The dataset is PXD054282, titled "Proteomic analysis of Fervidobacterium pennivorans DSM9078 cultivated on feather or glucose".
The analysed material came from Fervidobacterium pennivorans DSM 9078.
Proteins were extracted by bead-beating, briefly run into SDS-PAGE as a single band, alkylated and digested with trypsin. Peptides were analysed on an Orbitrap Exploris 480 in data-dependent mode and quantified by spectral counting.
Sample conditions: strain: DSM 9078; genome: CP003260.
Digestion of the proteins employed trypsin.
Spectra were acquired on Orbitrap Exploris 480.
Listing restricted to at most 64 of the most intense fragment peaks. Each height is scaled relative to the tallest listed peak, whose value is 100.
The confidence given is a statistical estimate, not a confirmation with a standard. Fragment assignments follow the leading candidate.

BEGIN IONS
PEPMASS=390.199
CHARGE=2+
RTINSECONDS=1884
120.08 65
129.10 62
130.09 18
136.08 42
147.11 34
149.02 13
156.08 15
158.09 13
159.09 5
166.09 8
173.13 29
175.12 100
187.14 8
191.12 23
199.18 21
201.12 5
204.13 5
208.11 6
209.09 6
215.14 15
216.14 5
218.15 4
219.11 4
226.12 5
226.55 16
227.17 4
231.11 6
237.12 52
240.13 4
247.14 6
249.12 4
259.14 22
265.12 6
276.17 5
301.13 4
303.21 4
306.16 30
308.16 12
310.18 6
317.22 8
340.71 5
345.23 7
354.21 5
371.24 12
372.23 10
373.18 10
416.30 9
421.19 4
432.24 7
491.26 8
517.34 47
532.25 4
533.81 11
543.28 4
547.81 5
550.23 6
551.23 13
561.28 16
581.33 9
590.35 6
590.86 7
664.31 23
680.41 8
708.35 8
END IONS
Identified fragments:
147.11  y1
317.22  y3
432.24  y4
561.28  y5
708.35  y6
219.11  b2
129.10  y1-H2O
130.09  y1-NH3
543.28  y5-H2O
191.12  a2
120.08  imm. F
Putative peptide: AFEDGLK [0.99]
Formula: C35H54N8O12 | Intensity explained: 26% | Bond coverage: 5 of 6 | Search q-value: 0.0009 | Protein match: Theronine dehydrogenase-like Zn-dependent dehydrogenase (Ferpe_1637, H9UDV2) | Position in protein: 256-262 | Neutral mass: 778.383 Da